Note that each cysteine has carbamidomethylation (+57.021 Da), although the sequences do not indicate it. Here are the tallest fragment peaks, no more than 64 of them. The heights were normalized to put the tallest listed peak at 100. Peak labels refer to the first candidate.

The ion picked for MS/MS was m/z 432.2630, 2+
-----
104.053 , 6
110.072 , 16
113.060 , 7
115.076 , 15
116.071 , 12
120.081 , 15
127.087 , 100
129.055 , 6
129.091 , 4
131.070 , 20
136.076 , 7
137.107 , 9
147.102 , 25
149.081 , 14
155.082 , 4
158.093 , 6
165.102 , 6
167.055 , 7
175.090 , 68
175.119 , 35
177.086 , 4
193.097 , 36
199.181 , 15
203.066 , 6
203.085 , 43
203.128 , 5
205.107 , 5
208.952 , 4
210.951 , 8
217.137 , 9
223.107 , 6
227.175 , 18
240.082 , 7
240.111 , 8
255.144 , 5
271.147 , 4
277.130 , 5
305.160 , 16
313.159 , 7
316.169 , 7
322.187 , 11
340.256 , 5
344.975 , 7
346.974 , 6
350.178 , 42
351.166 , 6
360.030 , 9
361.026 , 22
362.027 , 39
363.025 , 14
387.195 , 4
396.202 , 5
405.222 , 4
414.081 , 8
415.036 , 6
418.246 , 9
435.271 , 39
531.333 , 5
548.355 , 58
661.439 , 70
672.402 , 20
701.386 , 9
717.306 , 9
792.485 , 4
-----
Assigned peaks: [(175.119, "y1 +R"), (322.187, "y2 +F"), (435.271, "y3 +L"), (548.355, "y4 +L"), (661.439, "y5 +L"), (792.485, "y6 +M"), (203.085, "b2 +AM"), (316.169, "b3 +L"), (158.093, "y1-NH3"), (305.160, "y2-NH3"), (418.246, "y3-NH3"), (531.333, "y4-NH3"), (175.090, "a2"), (104.053, "M immonium"), (120.081, "F immonium")]
Best hit: AMLLLFR
Reliability: 0.99
Modifications: none
Share of listed intensity explained: 39%
Cleavages seen: 6 of 6
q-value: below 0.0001

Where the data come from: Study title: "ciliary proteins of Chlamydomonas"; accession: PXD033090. Species: Chlamydomonas reinhardtii. Sample details: strain: 21gr (CC-1690, mt+); genotype: wild type; material: cilia. Proteins were cut into peptides with trypsin. How were the spectra acquired? On Q Exactive HF, using HCD.